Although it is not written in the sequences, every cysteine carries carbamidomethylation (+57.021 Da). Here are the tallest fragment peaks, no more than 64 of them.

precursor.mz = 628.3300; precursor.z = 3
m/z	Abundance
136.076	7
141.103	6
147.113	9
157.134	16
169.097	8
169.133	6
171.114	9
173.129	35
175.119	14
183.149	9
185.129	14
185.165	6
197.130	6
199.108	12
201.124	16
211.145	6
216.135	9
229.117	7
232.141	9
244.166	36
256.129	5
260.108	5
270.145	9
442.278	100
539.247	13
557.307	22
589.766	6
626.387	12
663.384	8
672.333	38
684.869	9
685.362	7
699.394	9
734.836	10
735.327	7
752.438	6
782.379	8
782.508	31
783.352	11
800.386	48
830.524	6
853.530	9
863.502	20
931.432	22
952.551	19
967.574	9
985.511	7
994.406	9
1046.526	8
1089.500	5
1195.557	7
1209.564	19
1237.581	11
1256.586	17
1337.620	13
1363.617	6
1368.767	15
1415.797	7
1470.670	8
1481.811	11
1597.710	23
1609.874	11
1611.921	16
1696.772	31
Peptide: TVSKPIPASAMQDDPLGR [99%]
Molecular formula: C80H135N23O27S; Monoisotopic mass: 1881.9618 Da; Precursor error: +3.4 ppm; Share of listed intensity explained: 48%; Bonds covered: 10 of 17; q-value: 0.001; Organism: Sordaria macrospora
Assigned peaks:
175.12  y1+ +R
232.14  y2+ +G
442.28  y4+ +PL
557.31  y5+ +D
672.33  y6+ +D
800.39  y7+ +Q
931.43  y8+ +M
1089.50  y10+ +SA
201.12  b2+ +TV
626.39  b6+
952.55  b10+
782.38  y7-H2O+
270.15  b3-H2O+
863.50  b9-H2O+
173.13  a2+
141.10  internal PA-CO
169.10  internal PA
171.11  internal LG
183.15  internal PI-CO
211.15  internal PI
216.14  internal SK
256.13  internal PAS
260.11  internal MQ

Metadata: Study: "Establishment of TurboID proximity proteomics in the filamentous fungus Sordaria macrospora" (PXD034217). Origin (species): Sordaria macrospora. Proteolytic enzyme: trypsin. Run on Q Exactive HF. Fragments with a clear isotope pattern were recalculated as singly charged ions.